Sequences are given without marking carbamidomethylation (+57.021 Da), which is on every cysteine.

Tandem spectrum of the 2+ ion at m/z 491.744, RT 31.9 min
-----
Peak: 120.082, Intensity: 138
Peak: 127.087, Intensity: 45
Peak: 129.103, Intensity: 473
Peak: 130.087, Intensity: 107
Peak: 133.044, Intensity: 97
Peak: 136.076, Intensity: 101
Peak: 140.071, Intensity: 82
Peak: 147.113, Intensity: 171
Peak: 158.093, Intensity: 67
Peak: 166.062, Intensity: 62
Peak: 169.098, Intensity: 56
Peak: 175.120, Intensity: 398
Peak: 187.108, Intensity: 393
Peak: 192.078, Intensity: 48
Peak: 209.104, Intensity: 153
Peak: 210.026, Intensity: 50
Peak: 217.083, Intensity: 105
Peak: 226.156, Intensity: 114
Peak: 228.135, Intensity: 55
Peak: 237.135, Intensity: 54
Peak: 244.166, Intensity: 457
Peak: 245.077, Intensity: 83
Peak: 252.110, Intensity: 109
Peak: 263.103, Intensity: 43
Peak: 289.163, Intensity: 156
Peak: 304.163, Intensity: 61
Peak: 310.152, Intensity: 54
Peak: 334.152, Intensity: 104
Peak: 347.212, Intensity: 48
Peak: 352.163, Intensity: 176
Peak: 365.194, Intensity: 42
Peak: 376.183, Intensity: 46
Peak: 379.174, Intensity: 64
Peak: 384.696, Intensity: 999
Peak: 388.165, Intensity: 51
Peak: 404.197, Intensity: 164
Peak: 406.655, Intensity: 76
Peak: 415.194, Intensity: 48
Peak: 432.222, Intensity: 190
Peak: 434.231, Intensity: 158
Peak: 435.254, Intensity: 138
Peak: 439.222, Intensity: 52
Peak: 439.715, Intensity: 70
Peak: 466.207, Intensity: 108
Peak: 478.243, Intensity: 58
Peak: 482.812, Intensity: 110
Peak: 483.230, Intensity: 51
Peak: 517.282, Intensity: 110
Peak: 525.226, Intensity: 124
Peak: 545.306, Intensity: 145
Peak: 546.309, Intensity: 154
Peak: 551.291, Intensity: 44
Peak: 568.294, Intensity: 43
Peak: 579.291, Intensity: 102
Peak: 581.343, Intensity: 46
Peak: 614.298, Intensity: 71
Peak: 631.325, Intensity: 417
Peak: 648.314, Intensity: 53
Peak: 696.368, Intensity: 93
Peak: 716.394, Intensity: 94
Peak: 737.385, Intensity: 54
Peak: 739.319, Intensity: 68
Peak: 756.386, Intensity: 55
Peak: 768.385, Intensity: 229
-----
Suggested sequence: DVHNLCPK
Posterior probability: 99%
Modified residues: only the fixed ones
Formula: C41H67N13O13S
Monoisotopic mass: 981.4702 Da
Explained intensity: 60%
Backbone bonds with an ion: 7 of 7
Protein's organism: Homo sapiens
Precursor neutral mass: 981.473 Da
Order taken from the database: none
Ions assigned: 129.10 y1-H2O, 130.09 y1-NH3, 133.04 immonium C(cam), 147.11 y1, 187.11 a2, 226.16 y2-H2O, 228.14 int. NL, 237.14 int. VH, 244.17 y2, 252.11 int. HN, 334.15 b3-H2O, 352.16 b3, 365.19 int. HNL, 376.18 y6-NH3^2+, 384.70 y6^2+, 388.17 int. NLC, 404.20 y3, 434.23 y7^2+, 466.21 b4, 483.23 p-NH3^2+, 517.28 y4, 525.23 int. HNLC, 579.29 b5, 614.30 y5-NH3, 631.33 y5, 739.32 b6, 768.39 y6

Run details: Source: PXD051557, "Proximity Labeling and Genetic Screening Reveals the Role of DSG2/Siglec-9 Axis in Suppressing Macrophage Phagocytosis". The specimen is from Homo sapiens. Conditions of this sample: strain: A375 melanoma cell line; material: cells; extract: streptavidin enrichment of biotinylated proteins. Digest: trypsin. Fragment spectra were generated by HCD and measured on Q Exactive.